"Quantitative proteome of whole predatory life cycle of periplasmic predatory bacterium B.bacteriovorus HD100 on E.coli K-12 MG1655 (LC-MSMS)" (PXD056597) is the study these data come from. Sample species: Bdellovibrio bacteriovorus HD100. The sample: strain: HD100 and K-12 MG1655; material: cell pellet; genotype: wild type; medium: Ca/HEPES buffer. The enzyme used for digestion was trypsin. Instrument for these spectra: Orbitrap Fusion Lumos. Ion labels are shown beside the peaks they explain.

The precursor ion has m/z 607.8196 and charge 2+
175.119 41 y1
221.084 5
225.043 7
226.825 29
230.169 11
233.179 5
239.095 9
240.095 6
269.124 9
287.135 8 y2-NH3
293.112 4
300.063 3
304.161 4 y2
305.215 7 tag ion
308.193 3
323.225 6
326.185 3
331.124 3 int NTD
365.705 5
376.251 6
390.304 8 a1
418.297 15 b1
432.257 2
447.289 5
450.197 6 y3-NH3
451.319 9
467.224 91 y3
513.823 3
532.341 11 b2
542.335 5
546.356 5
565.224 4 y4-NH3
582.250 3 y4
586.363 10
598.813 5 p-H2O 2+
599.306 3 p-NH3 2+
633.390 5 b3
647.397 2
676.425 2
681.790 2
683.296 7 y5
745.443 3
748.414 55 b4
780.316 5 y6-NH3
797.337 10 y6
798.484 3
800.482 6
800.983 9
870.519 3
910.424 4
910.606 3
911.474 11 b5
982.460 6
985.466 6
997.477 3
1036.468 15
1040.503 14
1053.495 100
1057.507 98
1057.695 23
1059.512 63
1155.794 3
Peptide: (+304.21)-LNTDYER (0.99)
Formula: C46[13C]7H84N12[15N]2O18 | Precursor error: -1.4 ppm | Share of listed intensity explained: 37% | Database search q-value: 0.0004 | Protein match: Pyruvate, phosphate dikinase (ppdK, Q6MNT6) | Precursor neutral mass: 1213.625 Da